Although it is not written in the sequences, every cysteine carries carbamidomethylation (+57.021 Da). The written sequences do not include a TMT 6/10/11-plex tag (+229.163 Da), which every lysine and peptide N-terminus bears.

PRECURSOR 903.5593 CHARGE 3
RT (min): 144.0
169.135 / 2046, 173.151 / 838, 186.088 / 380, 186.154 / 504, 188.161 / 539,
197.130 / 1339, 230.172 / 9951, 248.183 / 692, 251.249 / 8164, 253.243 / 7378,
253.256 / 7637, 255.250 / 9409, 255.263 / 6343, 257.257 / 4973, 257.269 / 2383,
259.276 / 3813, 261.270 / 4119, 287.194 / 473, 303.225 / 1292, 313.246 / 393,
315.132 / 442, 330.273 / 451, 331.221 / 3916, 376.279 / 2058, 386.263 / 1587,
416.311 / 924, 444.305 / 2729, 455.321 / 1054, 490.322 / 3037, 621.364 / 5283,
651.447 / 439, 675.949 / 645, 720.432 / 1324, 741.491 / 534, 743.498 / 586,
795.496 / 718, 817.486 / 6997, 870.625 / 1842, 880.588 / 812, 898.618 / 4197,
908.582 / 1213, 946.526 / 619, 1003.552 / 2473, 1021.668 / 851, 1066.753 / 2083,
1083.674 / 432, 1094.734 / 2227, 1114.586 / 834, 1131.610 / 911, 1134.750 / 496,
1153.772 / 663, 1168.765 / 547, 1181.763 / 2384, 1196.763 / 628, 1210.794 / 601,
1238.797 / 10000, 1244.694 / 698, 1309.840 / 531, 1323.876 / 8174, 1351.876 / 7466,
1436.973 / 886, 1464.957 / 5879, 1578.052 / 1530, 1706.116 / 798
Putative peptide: TLPKPVSGILLQGEPVMNK - secure
Modified residues: only the fixed ones; Elemental formula: C115[13C]12H217N26[15N]3O32S; Precursor mass error: +10.4 ppm; Backbone bonds with an ion: 15 of 18; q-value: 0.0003; Order not fixed by the main ion series: P3-K4, P5-V6, S7-G8
Marked peaks:
- b8, 1238.797
- intact tag, 230.172
- b9, 1351.876
- y5, 817.486
- b10, 1464.957
- y3, 621.364
- b4, 898.618
- b1, 331.221
- y2, 490.322
- b2, 444.305
- y7, 1003.552
- b6, 1094.734
- a6, 1066.753
- y1, 376.279
- internal-PV-28, 169.135
- a4, 870.625
- b11, 1578.052
- internal-PV, 197.130
- y4, 720.432
- a1, 303.225
- internal-PK, 455.321
- a2, 416.311
- y8, 1131.610
- a10, 1436.973
- y8-17, 1114.586
- b12, 1706.116
- internal-PKPVSG, 795.496
- y9, 1244.694
- y6, 946.526
- a8, 1210.794
- internal-QGE, 315.132
- internal-PKPV, 651.447
- internal-QG, 186.088

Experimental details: The analysed material came from Mytilus galloprovincialis. Conditions of this sample: material: oocytes; multiplexed conditions: seawater control, DMSO 1.5 M, ethylene glycol 1.5 M, each cryoprotectant with flash freezing or monitored slow freezing; fraction: 8. The proteins had been digested by trypsin. Instrument = LTQ Orbitrap Elite.